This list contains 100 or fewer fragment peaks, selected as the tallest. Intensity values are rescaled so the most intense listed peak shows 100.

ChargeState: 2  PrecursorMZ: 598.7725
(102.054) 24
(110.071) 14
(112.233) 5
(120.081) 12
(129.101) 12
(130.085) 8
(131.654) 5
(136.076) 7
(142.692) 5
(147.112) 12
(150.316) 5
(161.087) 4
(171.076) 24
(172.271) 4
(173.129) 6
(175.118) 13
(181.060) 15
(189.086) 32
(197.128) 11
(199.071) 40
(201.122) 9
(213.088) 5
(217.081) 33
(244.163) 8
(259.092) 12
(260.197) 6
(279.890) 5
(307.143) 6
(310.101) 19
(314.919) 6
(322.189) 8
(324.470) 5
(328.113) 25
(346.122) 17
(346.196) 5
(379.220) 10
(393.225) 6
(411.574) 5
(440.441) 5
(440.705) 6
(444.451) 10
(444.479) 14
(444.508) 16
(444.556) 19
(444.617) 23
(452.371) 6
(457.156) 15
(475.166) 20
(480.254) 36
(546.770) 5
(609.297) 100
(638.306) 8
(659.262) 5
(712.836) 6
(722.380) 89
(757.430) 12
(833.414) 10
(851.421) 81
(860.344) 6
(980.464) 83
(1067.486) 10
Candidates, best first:
1) (ac)-SSEEIESAFR (very high, 99%)
Modified residues: acetylation on the N-terminus
Monoisotopic mass: 1195.5357 Da
Error: -4.4 ppm
Neutral mass: 1195.530 Da
Order not shown by the fragments: none
Annotated peaks:
609.297 y5
722.380 y6
980.464 y8
851.421 y7
199.071 b2-H2O
480.254 y4
217.081 b2
189.086 a2
328.113 b3-H2O
102.054 a1
475.166 b4
346.122 b3
457.156 b4-H2O
175.118 y1
120.081 imm F
259.092 internal-EE
1067.486 y9
833.414 y7-H2O
322.189 y2
393.225 y3

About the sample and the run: Sample species: Homo sapiens. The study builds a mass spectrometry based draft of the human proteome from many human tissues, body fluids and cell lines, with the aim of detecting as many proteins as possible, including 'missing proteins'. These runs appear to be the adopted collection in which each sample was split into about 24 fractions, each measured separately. Protein digestion was performed with trypsin. Fragmentation: HCD.